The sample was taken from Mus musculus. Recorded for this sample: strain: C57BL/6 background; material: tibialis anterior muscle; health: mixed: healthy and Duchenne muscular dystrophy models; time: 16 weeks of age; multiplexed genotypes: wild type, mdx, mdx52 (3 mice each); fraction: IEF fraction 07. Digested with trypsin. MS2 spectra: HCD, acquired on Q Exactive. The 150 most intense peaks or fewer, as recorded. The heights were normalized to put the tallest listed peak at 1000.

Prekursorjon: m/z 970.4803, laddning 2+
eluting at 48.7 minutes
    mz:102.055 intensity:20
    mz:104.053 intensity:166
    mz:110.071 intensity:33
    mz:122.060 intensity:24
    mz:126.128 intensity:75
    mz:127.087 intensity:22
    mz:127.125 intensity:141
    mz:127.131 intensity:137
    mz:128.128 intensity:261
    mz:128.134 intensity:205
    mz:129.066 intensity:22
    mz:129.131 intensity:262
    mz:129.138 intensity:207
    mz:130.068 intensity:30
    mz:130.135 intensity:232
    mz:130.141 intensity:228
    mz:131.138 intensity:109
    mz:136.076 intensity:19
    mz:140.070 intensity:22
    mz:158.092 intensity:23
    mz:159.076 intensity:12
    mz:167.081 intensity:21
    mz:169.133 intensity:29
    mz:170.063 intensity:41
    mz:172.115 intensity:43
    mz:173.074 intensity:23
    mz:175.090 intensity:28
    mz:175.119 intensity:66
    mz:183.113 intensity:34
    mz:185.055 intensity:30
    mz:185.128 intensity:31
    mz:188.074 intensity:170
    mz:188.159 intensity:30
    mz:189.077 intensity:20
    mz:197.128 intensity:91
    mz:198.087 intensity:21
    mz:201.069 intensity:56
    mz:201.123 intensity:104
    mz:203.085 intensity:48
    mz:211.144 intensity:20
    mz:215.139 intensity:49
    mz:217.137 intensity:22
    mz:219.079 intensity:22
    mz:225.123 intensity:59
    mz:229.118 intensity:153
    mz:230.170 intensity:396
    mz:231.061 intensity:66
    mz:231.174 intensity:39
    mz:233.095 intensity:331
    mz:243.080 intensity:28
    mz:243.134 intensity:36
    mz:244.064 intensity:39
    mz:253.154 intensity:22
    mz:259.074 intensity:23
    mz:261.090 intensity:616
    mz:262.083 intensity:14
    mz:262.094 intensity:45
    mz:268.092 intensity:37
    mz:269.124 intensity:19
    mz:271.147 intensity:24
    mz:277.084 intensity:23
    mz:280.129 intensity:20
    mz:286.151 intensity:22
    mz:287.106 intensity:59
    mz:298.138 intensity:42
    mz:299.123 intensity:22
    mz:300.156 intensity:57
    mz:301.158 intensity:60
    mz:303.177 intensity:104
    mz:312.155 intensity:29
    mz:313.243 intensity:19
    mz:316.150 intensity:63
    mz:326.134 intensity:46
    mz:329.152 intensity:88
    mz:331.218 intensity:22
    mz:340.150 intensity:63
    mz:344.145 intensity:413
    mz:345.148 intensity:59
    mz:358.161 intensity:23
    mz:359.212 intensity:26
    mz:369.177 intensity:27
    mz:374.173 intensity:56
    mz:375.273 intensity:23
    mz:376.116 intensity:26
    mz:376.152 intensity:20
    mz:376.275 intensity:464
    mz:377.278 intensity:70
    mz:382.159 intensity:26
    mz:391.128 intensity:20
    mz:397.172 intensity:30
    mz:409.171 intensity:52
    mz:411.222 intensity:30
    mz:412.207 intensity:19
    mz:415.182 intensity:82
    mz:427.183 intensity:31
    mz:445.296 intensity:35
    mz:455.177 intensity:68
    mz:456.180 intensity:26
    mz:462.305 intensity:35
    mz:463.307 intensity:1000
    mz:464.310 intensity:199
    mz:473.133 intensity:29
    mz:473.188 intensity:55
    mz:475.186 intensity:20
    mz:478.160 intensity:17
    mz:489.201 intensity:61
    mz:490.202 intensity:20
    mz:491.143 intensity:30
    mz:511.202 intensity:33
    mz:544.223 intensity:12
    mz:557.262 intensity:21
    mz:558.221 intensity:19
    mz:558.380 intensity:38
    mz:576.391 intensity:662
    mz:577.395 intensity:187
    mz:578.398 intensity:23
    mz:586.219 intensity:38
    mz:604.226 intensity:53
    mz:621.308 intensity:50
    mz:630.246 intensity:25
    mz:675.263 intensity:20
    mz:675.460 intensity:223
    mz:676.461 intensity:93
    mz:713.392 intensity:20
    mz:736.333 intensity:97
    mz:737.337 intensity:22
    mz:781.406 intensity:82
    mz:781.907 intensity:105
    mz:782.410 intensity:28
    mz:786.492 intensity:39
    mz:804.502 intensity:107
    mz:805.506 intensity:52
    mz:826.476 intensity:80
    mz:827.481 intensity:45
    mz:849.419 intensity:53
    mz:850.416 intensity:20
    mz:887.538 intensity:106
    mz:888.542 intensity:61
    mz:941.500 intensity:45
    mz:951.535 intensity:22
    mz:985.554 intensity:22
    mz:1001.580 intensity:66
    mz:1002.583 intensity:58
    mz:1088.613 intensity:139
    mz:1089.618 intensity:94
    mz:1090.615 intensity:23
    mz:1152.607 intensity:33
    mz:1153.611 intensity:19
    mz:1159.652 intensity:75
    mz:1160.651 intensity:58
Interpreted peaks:
* 376.28 = y1
* 463.31 = y2
* 576.39 = y3
* 675.46 = y4
* 804.50 = y5
* 951.54 = y6
* 1152.61 = y8
* 261.09 = b2
* 374.17 = b3
* 489.20 = b4
* 604.23 = b5
* 445.30 = y2-H2O
* 558.38 = y3-H2O
* 786.49 = y5-H2O
* 887.54 = y6-CH4SO
* 1001.58 = y7-CH4SO
* 1088.61 = y8-CH4SO
* 1159.65 = y9-CH4SO
* 243.08 = b2-H2O
* 586.22 = b5-H2O
* 233.10 = a2
* 159.08 = internal-AS
* 183.11 = internal-IS-H2O
* 185.13 = internal-LA
* 201.12 = internal-IS
* 215.14 = internal-EI-CO
* 225.12 = internal-EI-H2O
* 229.12 = internal-ID
* 231.06 = internal-DD
* 243.13 = internal-EI
* 259.07 = internal-M[Oxidation]E-H2O
* 262.08 = internal-NM[Oxidation]
* 277.08 = internal-M[Oxidation]E
* 300.16 = internal-DLA
* 340.15 = internal-EID-H2O
* 344.15 = internal-IDD
* 358.16 = internal-EID
* 376.15 = internal-M[Oxidation]EV
* 391.13 = internal-NM[Oxidation]E
* 415.18 = internal-DDLA
* 473.19 = internal-EIDD
* 478.16 = internal-SNM[Oxidation]E
* 102.06 = immonium E
* 104.05 = immonium M
* 230.17 = whole tag
* 126.13 = tag reporter
* 127.13 = tag reporter
* 127.13 = tag reporter
* 128.13 = tag reporter
* 128.13 = tag reporter
* 129.13 = tag reporter
* 129.14 = tag reporter
* 130.14 = tag reporter
* 130.14 = tag reporter
* 131.14 = tag reporter
* 231.17 = whole tag M+1
* 262.09 = b2 M+1
* 345.15 = internal-IDD M+1
* 377.28 = y1 M+1
* 464.31 = y2 M+1
* 490.20 = b4 M+1
* 577.40 = y3 M+1
* 578.40 = y3 M+2
* 676.46 = y4 M+1
* 805.51 = y5 M+1
* 888.54 = y6-CH4SO M+1
* 1002.58 = y7-CH4SO M+1
* 1089.62 = y8-CH4SO M+1
* 1090.62 = y8-CH4SO M+2
* 1153.61 = y8 M+1
* 1160.65 = y9-CH4SO M+1
Sequence: MEIDDLASNM[Oxidation]EVISK[TMT6plex], probability 99%
Mass error: -1.1 ppm; Bond coverage: 11 of 14; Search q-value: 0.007; From protein: Myosin-1 (Myh1, Q5SX40); Location: 1233-1247; Organism: Mus musculus; Observed mass: 1938.946 Da; Residues the ladder does not order: M1-E2, L6-A7, S8-N9